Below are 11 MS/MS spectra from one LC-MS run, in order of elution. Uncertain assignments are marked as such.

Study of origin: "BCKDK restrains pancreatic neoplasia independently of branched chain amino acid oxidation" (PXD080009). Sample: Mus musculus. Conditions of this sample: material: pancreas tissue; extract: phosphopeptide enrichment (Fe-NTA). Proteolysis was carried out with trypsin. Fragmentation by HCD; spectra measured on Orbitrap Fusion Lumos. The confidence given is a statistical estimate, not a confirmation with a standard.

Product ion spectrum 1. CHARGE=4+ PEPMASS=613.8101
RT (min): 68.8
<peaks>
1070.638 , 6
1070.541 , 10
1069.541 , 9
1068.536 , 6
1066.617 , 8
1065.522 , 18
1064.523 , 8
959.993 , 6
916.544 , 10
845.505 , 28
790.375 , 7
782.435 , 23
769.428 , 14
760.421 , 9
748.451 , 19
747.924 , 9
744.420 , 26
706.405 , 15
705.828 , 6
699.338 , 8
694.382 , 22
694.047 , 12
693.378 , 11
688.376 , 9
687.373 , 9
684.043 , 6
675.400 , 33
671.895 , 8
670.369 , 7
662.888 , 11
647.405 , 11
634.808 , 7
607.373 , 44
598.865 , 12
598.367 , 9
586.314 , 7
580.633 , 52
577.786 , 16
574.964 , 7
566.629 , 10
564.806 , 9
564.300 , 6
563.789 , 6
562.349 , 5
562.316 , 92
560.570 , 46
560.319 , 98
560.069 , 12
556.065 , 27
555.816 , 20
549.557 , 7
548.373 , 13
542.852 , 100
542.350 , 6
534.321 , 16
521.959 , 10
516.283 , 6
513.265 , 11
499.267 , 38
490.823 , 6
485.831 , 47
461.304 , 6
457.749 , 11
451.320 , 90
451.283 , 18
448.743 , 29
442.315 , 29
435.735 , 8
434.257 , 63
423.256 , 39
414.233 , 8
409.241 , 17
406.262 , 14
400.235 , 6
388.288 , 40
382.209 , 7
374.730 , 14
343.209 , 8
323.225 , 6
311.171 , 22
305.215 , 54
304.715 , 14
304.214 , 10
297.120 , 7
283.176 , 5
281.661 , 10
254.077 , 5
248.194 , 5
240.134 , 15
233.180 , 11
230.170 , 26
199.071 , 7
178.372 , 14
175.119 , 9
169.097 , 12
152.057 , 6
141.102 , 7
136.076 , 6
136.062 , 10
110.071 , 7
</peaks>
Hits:
1. [TMTpro]-EQLS[Phospho]TS[Phospho]EENSK[TMTpro]K[TMTpro]	70%
2. [TMTpro]-EQLST[Phospho]S[Phospho]EENSK[TMTpro]K[TMTpro]	20%
Taxon: Bos taurus
Annotated peaks (top candidate): 305.22: whole tag, 406.26: a(1), 434.26: b(1), 442.32: y(2)++, 451.32: y(1), 485.83: y(3)++, 534.32: a(2), 542.85: y(4)++, 562.32: b(2), 598.37: y(5)-H2O++, 598.87: y(5)-NH3++, 607.37: y(5)++, 647.41: a(3), 662.89: y(6)-H2O++, 671.90: y(6)++, 675.40: b(3), 706.41: y(7)-H3PO4++, 744.42: b(4)-H3PO4

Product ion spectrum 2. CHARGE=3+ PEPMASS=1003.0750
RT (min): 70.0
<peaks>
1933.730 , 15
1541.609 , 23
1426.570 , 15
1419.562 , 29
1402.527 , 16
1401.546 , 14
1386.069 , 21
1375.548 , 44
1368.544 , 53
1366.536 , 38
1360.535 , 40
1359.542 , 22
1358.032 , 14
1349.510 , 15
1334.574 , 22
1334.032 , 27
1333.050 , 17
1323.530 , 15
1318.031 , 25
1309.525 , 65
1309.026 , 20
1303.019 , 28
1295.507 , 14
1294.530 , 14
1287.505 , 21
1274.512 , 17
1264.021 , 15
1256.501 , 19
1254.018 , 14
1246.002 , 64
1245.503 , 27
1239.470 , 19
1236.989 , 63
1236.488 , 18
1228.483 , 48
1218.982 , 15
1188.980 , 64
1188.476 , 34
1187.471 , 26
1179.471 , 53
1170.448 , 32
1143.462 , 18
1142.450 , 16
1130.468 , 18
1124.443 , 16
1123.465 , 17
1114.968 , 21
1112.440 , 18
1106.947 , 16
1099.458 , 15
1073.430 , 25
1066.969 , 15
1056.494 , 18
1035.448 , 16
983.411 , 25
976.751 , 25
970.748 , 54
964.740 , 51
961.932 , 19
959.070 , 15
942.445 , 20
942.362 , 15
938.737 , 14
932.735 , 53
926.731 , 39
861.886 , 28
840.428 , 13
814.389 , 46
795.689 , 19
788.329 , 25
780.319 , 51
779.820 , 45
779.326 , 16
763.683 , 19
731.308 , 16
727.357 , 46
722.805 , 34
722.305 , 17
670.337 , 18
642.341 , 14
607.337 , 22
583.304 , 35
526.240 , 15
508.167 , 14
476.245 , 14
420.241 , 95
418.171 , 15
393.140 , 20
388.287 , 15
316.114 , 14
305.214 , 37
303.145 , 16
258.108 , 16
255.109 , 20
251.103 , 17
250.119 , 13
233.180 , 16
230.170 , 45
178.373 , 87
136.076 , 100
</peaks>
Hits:
1. [TMTpro]-DYSGSQGGYDRYS[Phospho]GGNYRDNYDN	99%
Cleavages seen: 10 of 22; Taxon: Mus musculus
Annotated peaks: 136.08: immonium Y, 305.21: whole tag, 393.14: y(3)-H2O, 420.24: b(1), 508.17: y(4)-NH3, 583.30: b(2), 642.34: a(3), 670.34: b(3), 727.36: b(4), 788.33: y(13)-H3PO4++, 814.39: b(5), 861.89: b(13)-H3PO4++, 942.36: y(7)-NH3, 942.45: b(6), 1056.49: b(8), 1073.43: y(8), 1112.44: y(9)-H2O, 1170.45: y(10)-NH3, 1187.47: y(10), 1188.48: y(10) iso1, 1245.50: y(22)-H3PO4++, 1246.00: y(22)-H3PO4++ iso1, 1256.50: y(11)-H3PO4, 1334.57: b(10), 1419.56: y(12)-H3PO4, 1933.73: y(15)-H2O

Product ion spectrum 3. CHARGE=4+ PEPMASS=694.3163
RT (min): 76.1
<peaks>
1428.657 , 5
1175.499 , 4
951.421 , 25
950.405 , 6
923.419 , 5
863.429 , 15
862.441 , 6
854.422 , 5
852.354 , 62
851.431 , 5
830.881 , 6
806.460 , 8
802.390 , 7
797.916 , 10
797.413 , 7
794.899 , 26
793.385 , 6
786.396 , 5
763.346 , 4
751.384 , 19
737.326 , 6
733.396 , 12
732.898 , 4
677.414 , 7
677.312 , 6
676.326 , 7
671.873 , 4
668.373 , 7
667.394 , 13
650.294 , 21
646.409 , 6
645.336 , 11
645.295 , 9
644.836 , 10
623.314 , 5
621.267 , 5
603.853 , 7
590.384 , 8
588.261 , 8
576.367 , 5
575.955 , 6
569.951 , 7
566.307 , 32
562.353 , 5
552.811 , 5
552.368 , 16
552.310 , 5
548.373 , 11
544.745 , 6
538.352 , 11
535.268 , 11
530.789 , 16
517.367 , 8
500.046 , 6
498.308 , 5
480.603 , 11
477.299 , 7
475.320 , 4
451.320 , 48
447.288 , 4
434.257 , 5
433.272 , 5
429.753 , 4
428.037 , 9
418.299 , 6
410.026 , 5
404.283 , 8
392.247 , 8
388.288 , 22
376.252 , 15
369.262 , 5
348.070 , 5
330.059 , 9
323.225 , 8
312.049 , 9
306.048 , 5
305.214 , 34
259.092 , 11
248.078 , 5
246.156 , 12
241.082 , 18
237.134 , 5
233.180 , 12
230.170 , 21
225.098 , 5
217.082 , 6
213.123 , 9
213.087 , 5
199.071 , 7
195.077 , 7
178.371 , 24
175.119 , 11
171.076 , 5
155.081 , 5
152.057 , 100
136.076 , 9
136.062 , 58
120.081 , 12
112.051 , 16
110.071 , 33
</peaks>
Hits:
1. [TMTpro]-DDDSDVHSPRYS[Phospho]FSDDTK[TMTpro]	80%
2. [TMTpro]-DDDSDVHSPRYSFS[Phospho]DDTK[TMTpro]	20%
Taxon: Mus musculus
Annotated peaks (top candidate): 110.07: immonium H, 120.08: immonium F, 136.08: immonium Y, 305.21: whole tag, 392.25: a(1), 451.32: y(1), 535.27: b(2), 544.75: b(7)++, 552.37: y(2), 588.26: b(8)++, 650.29: b(3), 667.39: y(3), 737.33: b(4), 751.38: y(10)-H3PO4++, 794.90: y(11)-H3PO4++, 830.88: b(12)-H3PO4++, 852.35: b(5), 863.43: y(12)-H3PO4++, 951.42: b(6), 1428.66: b(10)

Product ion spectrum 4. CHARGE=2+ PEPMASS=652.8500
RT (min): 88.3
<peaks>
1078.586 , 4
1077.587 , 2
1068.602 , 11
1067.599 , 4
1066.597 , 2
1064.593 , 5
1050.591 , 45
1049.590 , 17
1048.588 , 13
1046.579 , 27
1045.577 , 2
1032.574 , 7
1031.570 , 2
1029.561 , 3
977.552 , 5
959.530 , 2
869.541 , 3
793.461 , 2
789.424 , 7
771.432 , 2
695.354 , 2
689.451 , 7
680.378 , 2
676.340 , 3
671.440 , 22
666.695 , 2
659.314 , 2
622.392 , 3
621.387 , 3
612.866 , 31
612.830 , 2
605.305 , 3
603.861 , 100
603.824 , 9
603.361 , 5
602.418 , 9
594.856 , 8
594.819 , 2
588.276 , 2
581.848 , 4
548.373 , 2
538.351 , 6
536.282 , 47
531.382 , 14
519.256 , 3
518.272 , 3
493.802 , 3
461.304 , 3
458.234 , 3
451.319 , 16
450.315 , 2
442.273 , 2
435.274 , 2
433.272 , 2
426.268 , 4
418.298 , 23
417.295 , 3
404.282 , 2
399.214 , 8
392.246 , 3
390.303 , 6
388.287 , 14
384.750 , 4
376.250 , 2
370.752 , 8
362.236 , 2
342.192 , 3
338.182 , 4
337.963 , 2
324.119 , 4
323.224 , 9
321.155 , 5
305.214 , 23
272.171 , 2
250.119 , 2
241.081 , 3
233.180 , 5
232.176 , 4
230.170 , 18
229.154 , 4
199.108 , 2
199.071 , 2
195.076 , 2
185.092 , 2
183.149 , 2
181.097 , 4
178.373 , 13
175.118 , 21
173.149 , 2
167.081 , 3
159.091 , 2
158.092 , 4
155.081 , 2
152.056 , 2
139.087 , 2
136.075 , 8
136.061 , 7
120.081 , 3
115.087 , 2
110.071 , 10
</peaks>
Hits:
1. [TMTpro]-LLAS[Phospho]PTYR	99%
Cleavages seen: 6 of 7; Taxon: Mus musculus
Annotated peaks: 136.08: immonium Y, 158.09: y(1)-NH3, 175.12: y(1), 305.21: whole tag, 321.16: y(2)-NH3, 338.18: y(2), 390.30: a(1), 418.30: b(1), 518.27: y(4)-H2O, 519.26: y(4)-NH3, 531.38: b(2), 536.28: y(4), 602.42: b(3), 603.86: prec-H3PO4++, 605.31: y(5)-H3PO4, 671.44: b(4)-H3PO4, 676.34: y(6)-H3PO4, 789.42: y(7)-H3PO4, 869.54: b(6)-H3PO4

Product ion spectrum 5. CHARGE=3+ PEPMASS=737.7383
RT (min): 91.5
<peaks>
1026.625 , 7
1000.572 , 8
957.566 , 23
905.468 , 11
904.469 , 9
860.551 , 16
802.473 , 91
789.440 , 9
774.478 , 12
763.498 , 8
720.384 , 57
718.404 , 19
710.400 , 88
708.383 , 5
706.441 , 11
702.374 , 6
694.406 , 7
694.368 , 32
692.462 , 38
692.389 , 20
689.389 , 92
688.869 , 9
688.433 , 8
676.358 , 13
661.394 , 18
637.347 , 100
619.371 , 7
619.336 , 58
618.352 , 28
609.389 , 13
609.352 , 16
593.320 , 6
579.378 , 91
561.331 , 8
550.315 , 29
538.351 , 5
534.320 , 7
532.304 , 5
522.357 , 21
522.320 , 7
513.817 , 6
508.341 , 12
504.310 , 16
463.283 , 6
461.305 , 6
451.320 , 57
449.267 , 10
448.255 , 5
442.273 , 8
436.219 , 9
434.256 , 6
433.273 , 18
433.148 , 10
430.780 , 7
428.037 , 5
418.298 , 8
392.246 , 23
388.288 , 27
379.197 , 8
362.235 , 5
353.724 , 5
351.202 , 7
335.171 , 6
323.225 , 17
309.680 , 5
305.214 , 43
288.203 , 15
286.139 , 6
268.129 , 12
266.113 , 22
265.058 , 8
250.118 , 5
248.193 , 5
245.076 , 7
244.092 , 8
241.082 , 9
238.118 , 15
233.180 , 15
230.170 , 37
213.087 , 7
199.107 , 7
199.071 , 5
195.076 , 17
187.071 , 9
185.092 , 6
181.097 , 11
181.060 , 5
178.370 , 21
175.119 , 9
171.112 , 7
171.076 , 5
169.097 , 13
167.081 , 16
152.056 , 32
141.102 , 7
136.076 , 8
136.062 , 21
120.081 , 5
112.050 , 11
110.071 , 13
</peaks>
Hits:
1. [TMTpro]-GAAGGALPTSPS[Phospho]PALGAK[TMTpro]	70%
2. [TMTpro]-GAAGGALPTS[Phospho]PSPALGAK[TMTpro]	30%
Taxon: Mus musculus
Annotated peaks (top candidate): 268.13: internal PTS-H2O, 286.14: internal PTS, 305.21: whole tag, 362.24: b(1), 430.78: y(6)++, 433.15: internal PS[Phospho]PA, 433.27: b(2), 451.32: y(1), 504.31: b(3), 513.82: y(8)-H3PO4++, 522.36: y(2), 561.33: b(4), 579.38: y(3), 618.35: b(5), 661.39: a(6), 689.39: b(6), 692.46: y(4), 763.50: y(5), 774.48: a(7), 802.47: b(7), 860.55: y(6), 1000.57: b(9), 1026.63: y(8)-H3PO4

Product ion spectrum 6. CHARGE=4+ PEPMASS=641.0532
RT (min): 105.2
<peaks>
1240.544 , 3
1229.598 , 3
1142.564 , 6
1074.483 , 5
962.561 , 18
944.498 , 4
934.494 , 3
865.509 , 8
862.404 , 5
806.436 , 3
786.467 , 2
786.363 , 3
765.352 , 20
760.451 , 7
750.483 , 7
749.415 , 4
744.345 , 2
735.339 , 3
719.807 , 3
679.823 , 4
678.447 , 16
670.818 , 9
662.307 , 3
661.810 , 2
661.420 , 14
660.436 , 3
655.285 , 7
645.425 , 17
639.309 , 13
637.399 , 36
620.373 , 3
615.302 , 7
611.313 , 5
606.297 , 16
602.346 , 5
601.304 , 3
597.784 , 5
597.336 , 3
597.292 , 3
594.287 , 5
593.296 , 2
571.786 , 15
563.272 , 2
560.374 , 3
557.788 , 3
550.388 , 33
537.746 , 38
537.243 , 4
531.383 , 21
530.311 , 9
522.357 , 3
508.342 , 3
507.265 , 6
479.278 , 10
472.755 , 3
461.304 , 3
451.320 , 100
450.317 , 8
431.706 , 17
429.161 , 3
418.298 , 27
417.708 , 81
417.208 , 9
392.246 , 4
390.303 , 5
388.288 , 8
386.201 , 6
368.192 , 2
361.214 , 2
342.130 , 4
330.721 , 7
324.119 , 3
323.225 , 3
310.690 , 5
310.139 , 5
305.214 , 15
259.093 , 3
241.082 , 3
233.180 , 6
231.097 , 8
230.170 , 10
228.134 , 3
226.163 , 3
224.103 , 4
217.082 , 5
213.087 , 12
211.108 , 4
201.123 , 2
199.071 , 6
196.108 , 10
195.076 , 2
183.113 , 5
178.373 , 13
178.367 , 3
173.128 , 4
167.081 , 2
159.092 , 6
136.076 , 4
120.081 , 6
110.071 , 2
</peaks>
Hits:
1. [TMTpro]-IINDS[Phospho]DS[Phospho]ESEETVQVK[TMTpro]	65%
2. [TMTpro]-IINDS[Phospho]DSES[Phospho]EETVQVK[TMTpro]	20%
3. [TMTpro]-IINDS[Phospho]DSESEET[Phospho]VQVK[TMTpro]	10%
Taxon: Mus musculus
Annotated peaks (top candidate): 226.16: y(1)++, 305.21: whole tag, 390.30: a(1), 418.30: b(1), 451.32: y(1), 531.38: b(2), 550.39: y(2), 645.43: b(3), 660.44: y(3)-H2O, 661.42: y(3)-NH3, 678.45: y(3), 760.45: b(4), 944.50: b(6)-H3PO4, 1240.54: b(8)-H3PO4

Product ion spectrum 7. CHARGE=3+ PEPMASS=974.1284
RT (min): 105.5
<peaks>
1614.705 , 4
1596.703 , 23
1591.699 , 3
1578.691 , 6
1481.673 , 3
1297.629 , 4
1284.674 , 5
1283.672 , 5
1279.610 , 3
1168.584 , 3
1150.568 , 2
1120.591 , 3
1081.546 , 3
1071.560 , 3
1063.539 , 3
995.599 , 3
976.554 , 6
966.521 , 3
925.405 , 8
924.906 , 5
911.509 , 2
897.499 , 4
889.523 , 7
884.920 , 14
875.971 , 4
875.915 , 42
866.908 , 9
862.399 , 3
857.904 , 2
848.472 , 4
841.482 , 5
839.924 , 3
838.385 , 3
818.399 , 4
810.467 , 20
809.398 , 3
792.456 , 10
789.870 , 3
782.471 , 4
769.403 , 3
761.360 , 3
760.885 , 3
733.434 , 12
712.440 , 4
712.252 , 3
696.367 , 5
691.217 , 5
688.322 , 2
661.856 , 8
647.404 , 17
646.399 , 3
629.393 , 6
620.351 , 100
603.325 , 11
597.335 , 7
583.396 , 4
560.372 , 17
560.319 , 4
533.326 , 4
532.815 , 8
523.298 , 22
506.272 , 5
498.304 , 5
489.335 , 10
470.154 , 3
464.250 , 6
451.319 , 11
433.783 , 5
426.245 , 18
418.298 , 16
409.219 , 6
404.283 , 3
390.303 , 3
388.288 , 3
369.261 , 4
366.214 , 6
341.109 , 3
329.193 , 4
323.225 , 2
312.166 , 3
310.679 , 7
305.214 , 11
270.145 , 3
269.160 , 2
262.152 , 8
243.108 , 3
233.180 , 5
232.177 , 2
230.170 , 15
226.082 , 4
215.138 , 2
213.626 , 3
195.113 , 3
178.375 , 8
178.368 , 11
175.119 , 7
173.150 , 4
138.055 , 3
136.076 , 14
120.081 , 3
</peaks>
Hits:
1. [TMTpro]-LAASYSS[Phospho]DSENQGSYSGVIPPPPGR	70%
2. [TMTpro]-LAASYSSDS[Phospho]ENQGSYSGVIPPPPGR	25%
Taxon: Mus musculus
Annotated peaks (top candidate): 136.08: immonium Y, 175.12: y(1), 195.11: internal PP, 213.63: y(4)++, 243.11: internal NQ, 262.15: y(5)++, 305.21: whole tag, 310.68: y(6)++, 312.17: y(3)-NH3, 329.19: y(3), 390.30: a(1), 409.22: y(4)-NH3, 418.30: b(1), 426.25: y(4), 489.34: b(2), 506.27: y(5)-NH3, 523.30: y(5), 560.37: b(3), 603.33: y(6)-NH3, 620.35: y(6), 629.39: b(4)-H2O, 647.40: b(4), 733.43: y(7), 782.47: a(5), 792.46: b(5)-H2O, 810.47: b(5), 889.52: y(9), 897.50: b(6), 966.52: b(7)-H3PO4, 976.55: y(10), 1081.55: b(8)-H3PO4, 1168.58: b(9)-H3PO4, 1283.67: y(13), 1284.67: y(13) iso1, 1297.63: b(10)-H3PO4

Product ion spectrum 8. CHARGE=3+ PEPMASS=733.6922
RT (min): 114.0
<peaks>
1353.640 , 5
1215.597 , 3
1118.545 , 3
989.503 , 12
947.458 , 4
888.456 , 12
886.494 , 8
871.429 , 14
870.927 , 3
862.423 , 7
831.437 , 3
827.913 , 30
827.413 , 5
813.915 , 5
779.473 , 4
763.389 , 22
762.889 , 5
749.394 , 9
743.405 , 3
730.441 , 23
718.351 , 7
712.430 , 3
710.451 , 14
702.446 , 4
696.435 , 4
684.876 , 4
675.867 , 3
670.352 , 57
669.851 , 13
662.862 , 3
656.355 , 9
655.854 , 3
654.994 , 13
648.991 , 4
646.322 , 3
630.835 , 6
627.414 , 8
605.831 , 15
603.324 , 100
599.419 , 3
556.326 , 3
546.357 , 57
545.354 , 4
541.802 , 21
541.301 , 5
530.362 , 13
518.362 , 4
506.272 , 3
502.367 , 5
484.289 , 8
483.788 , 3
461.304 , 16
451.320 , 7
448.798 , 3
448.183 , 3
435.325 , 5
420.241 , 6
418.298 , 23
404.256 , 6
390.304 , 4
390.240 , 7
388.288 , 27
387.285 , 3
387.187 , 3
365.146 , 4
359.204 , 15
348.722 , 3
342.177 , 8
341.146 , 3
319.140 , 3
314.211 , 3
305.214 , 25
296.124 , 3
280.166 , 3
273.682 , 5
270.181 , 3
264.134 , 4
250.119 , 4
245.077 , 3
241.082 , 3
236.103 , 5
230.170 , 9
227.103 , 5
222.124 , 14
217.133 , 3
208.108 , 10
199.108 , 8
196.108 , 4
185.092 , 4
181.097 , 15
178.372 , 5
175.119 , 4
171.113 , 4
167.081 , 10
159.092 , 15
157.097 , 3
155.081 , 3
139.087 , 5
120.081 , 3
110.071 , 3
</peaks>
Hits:
1. [TMTpro]-LQPSSS[Phospho]PETGLDPFPSR	75%
2. [TMTpro]-LQPSS[Phospho]SPETGLDPFPSR	25%
Taxon: Mus musculus
Annotated peaks (top candidate): 120.08: immonium F, 175.12: y(1), 305.21: whole tag, 342.18: y(3)-NH3, 359.20: y(3), 387.19: internal TGLD, 390.30: a(1), 418.30: b(1), 506.27: y(4), 518.36: a(2), 546.36: b(2), 603.32: y(5), 702.45: a(4), 712.43: b(4)-H2O, 718.35: y(6), 730.44: b(4), 831.44: y(7), 871.43: y(8)-NH3, 886.49: b(6)-H3PO4, 888.46: y(8), 989.50: y(9), 1118.55: y(10), 1215.60: y(11)

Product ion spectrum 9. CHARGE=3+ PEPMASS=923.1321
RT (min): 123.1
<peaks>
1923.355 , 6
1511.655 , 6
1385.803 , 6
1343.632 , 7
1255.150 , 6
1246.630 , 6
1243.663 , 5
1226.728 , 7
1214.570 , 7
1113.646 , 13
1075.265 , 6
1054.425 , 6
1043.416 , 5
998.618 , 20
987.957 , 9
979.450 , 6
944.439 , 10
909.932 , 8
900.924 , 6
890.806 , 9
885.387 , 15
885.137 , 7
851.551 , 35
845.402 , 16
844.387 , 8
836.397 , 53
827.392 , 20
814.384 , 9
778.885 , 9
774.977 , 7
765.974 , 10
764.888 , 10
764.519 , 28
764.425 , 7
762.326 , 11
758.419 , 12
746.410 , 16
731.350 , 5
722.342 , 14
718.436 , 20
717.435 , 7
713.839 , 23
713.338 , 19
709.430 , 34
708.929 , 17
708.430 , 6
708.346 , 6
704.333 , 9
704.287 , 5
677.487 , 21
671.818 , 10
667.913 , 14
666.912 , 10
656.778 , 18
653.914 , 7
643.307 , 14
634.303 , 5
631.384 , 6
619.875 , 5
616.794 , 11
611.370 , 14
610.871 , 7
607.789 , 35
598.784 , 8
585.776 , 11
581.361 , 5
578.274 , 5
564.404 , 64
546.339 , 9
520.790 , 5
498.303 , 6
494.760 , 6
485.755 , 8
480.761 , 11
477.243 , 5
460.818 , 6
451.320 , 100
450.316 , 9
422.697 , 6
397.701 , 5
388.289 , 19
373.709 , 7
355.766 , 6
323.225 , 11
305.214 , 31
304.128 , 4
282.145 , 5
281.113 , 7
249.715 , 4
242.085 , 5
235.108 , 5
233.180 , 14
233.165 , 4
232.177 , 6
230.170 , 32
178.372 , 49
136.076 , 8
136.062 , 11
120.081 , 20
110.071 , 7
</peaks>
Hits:
1. [TMTpro]-RTS[Phospho]DSHEDAGTLDFSSLLK[TMTpro]	50%
2. [TMTpro]-RT[Phospho]SDSHEDAGTLDFSSLLK[TMTpro]	45%
Taxon: Mus musculus
Annotated peaks (top candidate): 110.07: immonium H, 120.08: immonium F, 235.11: internal FS, 305.21: whole tag, 373.71: b(4)-H3PO4++, 422.70: b(4)++, 451.32: y(1), 485.76: b(6)-H3PO4++, 564.40: y(2), 607.79: b(8)-H3PO4++, 631.38: b(3)-H3PO4, 643.31: b(9)-H3PO4++, 656.78: b(8)++, 671.82: b(10)-H3PO4++, 677.49: y(3), 722.34: b(11)-H3PO4++, 746.41: b(4)-H3PO4, 762.33: b(11)-H2O++, 764.52: y(4), 778.89: b(12)-H3PO4++, 836.40: b(13)-H3PO4++, 844.39: b(4), 851.55: y(5), 885.39: b(13)++, 909.93: b(14)-H3PO4++, 998.62: y(6), 1113.65: y(7), 1214.57: b(8)-H3PO4, 1226.73: y(8)

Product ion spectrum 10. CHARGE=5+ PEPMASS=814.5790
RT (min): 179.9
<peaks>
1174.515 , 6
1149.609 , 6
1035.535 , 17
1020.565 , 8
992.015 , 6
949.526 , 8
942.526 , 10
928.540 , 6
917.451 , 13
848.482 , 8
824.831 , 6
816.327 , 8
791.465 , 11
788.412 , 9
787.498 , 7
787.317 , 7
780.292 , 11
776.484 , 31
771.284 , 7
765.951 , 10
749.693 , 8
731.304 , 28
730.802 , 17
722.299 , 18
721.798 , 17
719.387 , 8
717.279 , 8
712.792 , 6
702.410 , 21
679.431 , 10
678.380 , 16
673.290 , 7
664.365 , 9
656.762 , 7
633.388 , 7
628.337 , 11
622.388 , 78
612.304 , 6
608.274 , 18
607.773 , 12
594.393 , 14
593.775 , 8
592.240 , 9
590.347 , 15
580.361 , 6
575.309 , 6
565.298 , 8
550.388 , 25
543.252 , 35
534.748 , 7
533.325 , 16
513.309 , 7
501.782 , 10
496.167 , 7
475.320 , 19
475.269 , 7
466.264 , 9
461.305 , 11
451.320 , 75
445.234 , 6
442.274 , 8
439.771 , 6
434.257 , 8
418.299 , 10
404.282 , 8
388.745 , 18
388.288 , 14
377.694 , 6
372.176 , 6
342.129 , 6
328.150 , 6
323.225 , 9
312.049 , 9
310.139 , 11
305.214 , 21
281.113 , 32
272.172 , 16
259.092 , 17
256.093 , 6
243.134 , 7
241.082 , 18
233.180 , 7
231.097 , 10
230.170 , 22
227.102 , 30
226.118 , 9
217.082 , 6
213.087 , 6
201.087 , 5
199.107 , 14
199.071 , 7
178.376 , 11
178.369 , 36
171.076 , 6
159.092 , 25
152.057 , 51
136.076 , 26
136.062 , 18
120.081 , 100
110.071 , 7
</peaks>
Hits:
1. [TMTpro]-IGFPETAEEELEEIASENSDSIY[Phospho]SST[Phospho]PEVK[TMTpro]	10%
2. [TMTpro]-IGFPETAEEELEEIASENSDSIYSS[Phospho]T[Phospho]PEVK[TMTpro]	10%
3. [TMTpro]-IGFPETAEEELEEIASENSDSIYS[Phospho]ST[Phospho]PEVK[TMTpro]	10%
4. [TMTpro]-IGFPETAEEELEEIASENSDSIYS[Phospho]S[Phospho]TPEVK[TMTpro]	5%
5. something else	65%
Annotated peaks (top candidate): 120.08: immonium F, 136.08: immonium Y, 305.21: whole tag, 310.14: internal PET-H2O, 328.15: internal PET, 372.18: internal EEL, 388.75: y(4)++, 418.30: b(1), 451.32: y(1), 475.32: b(2), 550.39: y(2), 594.39: a(3), 622.39: b(3), 679.43: y(3), 776.48: y(4), 848.48: b(5), 949.53: b(6), 1020.57: b(7), 1149.61: b(8)

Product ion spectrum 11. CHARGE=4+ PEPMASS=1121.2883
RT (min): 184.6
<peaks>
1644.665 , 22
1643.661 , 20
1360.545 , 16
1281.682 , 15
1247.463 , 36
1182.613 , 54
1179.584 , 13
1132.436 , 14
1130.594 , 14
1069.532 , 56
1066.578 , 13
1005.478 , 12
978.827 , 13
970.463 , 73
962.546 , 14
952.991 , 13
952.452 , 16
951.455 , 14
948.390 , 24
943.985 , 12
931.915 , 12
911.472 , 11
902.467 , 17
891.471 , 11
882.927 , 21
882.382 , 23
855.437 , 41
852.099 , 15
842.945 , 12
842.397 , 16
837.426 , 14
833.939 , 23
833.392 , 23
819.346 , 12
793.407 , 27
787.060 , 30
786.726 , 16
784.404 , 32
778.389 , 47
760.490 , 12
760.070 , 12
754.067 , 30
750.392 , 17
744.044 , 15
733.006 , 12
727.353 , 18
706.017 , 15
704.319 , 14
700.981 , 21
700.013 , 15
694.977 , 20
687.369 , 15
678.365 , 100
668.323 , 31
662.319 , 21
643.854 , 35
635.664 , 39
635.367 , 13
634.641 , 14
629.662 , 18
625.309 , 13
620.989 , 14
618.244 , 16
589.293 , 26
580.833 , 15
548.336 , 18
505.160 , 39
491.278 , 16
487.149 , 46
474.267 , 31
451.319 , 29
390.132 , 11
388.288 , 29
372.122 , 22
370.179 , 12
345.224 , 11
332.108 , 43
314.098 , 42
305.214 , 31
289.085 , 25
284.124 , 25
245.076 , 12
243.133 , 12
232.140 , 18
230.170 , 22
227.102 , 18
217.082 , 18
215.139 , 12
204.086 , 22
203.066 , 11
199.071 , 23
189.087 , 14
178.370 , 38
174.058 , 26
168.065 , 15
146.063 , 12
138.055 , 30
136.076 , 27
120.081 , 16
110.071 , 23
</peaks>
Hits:
1. [TMTpro]-GEATDLLRGS[Phospho]S[Phospho]PDVHTLLEITEESDAVLVDK[TMTpro]SDSD	75%
2. [TMTpro]-GEATDLLRGS[Phospho]SPDVHT[Phospho]LLEITEESDAVLVDK[TMTpro]SDSD	5%
3. something else	20%
Annotated peaks (top candidate): 110.07: immonium H, 203.07: y(2)-H2O, 305.21: whole tag, 314.10: internal ESD-H2O, 332.11: internal ESD, 491.28: b(2), 580.83: b(8)++, 635.37: internal DK[TMTpro]S, 643.85: b(10)-H3PO4++, 700.98: b(16)+++, 727.35: b(11)-H3PO4++, 750.39: a(5), 760.49: internal LVDK[TMTpro], 778.39: b(5), 833.39: b(13)-H3PO4++, 837.43: y(5)-H2O, 855.44: y(5), 882.38: b(13)++, 882.93: b(14)-H3PO4++, 891.47: b(6), 931.92: b(14)++, 951.46: b(15)-H3PO4++, 952.45: y(6)-H2O, 970.46: y(6), 1069.53: y(7), 1179.58: b(19)-H3PO4++, 1182.61: y(8), 1281.68: y(9)